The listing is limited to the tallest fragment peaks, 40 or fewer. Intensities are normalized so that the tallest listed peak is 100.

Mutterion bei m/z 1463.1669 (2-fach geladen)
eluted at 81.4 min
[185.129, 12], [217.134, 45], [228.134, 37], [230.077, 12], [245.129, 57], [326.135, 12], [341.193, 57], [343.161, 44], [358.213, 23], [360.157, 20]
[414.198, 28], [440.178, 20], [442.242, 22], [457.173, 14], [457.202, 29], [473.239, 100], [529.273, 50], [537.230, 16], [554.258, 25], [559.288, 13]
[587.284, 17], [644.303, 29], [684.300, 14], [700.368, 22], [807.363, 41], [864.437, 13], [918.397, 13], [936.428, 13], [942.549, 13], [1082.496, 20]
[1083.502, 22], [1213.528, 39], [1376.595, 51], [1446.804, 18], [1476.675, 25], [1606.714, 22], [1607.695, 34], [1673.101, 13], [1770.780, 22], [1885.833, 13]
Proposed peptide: (+43.01)-AINDPFIDLNYMVYMFQYDSTHGK (prob. 65%); else (+43.01)-AIDNPFIDLNYMVYMFQYDSTHGK (prob. 30%)
The order of two neighbouring residues is in doubt.
Precursor neutral mass: 2924.319 Da
Peak annotations, taking the likeliest candidate: 341.193 [y3] | 442.242 [y4] | 529.273 [y5] | 644.303 [y6] | 807.363 [y7] | 1082.496 [y9] | 1213.528 [y10] | 1376.595 [y11] | 1606.714 [y13] | 228.134 [b2] | 457.202 [b4] | 554.258 [b5] | 918.397 [y8-NH3] | 440.178 [b4-NH3] | 537.230 [b5-NH3] | 684.300 [b6-NH3] | 217.134 [PF-CO internal] | 230.077 [ND internal] | 245.129 [PF internal] | 343.161 [IND internal] | 358.213 [PFI internal] | 360.157 [DPF internal] | 473.239 [DPFI internal] | 700.368 [PFIDLN internal] | 1083.502 [y9 isotope]

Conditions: The origin of the sample is Homo sapiens. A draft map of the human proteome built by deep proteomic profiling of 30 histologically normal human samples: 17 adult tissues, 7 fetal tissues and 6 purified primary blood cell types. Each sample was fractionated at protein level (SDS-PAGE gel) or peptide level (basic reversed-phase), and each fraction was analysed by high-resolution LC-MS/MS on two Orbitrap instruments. Recorded for this sample: clinical group: histologically normal; time: adult; material: CD4+ T cells; extract: basic reversed-phase peptide fractionation; method: basic reversed-phase fractionation, LTQ Orbitrap Elite; fraction: 02. Ions fragmented via HCD.